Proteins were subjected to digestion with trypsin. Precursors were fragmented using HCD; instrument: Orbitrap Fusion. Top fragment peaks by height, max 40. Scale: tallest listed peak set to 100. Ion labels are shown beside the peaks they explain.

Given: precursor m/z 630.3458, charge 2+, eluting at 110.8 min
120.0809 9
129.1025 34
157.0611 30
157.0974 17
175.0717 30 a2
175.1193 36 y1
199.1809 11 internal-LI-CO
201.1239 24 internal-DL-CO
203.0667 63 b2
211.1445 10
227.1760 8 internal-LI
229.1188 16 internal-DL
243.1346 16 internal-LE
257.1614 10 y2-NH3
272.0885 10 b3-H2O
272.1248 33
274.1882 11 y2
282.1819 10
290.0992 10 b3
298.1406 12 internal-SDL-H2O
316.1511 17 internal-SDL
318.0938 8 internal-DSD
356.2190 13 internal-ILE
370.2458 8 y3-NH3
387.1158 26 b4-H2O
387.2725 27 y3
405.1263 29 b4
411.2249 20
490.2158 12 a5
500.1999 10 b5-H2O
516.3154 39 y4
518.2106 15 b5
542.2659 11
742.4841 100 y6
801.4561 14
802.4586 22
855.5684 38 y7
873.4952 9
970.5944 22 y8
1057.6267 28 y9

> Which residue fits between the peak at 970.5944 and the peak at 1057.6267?
For a gap of 87.0323, the match is serine (S), with residue mass 87.0320.

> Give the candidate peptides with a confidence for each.
* SDSDLILELVR (firm, 99%)